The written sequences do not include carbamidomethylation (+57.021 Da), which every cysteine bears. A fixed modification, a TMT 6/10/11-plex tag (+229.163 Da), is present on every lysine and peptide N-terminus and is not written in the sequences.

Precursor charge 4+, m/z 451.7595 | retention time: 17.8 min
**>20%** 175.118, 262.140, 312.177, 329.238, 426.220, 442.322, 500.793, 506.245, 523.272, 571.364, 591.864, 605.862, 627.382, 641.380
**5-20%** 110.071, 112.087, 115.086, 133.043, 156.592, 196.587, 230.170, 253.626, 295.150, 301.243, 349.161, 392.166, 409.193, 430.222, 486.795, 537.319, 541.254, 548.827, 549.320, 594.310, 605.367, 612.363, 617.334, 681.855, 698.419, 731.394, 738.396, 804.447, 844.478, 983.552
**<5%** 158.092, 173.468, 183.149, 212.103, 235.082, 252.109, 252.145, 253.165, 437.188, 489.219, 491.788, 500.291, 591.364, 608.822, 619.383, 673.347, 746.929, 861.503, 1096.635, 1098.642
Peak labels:
- 110.07: imm. H
- 112.09: imm. R-NH3
- 133.04: imm. C(cam)
- 156.59: y2^2+
- 158.09: y1-NH3
- 175.12: y1
- 212.10: int(PN)
- 230.17: whole tag
- 252.11: int(NH)
- 253.63: y4-NH3^2+
- 262.14: y4^2+
- 295.15: y2-NH3
- 301.24: a1
- 312.18: y2
- 329.24: b1
- 349.16: int(PNH)
- 409.19: y3-NH3
- 426.22: y3
- 430.22: int(CIR)
- 442.32: b2
- 491.79: b6-H2O^2+
- 500.79: b6^2+
- 506.25: y4-NH3
- 523.27: y4
- 537.32: y9^2+
- 549.32: b7^2+
- 571.36: b3
- 594.31: y5
- 605.86: b8^2+
- 608.82: y10-NH3^2+
- 617.33: y10^2+
- 641.38: b9^2+
- 673.35: y11-NH3^2+
- 681.86: y11^2+
- 731.39: b4
- 738.40: y12^2+
- 746.93: b11^2+
- 804.45: y7
- 844.48: b5
- 983.55: b6-NH3
Rank 1: VLECIRPLAPNHR
Match confidence: confident, 99%
Calculated mass: 1803.0140 Da
Precursor error: -2.9 ppm
Cleavages seen: 12 of 12
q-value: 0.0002
Protein match: trimethyllysine dioxygenase (CTHT_0067480, G0SGT3)
Organism: Chaetomium thermophilum
Observed mass: 1803.009 Da
Residues whose order the peaks leave open: none

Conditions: The sample comes from Thermochaetoides thermophila. Digested with trypsin. Spectra were recorded on Q Exactive Plus using HCD fragmentation.